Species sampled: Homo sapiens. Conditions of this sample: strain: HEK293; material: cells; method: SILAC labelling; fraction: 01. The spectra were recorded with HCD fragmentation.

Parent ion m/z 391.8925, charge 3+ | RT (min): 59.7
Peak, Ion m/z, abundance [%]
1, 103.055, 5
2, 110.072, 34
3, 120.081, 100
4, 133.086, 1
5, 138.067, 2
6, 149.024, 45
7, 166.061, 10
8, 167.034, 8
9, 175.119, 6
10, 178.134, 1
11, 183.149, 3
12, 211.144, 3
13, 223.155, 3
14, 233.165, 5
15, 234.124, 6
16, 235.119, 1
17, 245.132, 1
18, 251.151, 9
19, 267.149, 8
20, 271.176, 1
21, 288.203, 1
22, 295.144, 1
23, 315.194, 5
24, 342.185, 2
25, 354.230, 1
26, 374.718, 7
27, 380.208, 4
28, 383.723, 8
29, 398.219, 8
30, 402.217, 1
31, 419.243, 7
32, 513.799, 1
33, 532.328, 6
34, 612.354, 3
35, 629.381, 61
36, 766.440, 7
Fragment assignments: 110.07: immonium H, 120.08: immonium F, 175.12: y1, 183.15: PL-CO internal, 211.14: PL internal, 223.16: IH-CO internal, 235.12: HP internal, 245.13: LM internal, 251.15: IH internal, 267.15: a2, 271.18: y2-NH3, 288.20: y2, 295.14: b2, 315.19: y5(2+), 342.19: PLM internal, 383.72: y6(2+), 398.22: FIH internal, 402.22: y3-NH3, 419.24: y3, 513.80: y8(2+), 532.33: y4, 612.35: y5-NH3, 629.38: y5, 766.44: y6
Rank 1: FFIHPLMIR
Confidence: very strong
Not ruled out: -
Theoretical neutral mass: 1172.6529 Da
Precursor mass error: +2.4 ppm
Bonds covered: 8 of 8
Protein match: Nardilysin (NRDC, O43847)
Protein positions: 293-301
Organism: Homo sapiens
Measured neutral mass: 1172.656 Da
Stretches of unproven order: none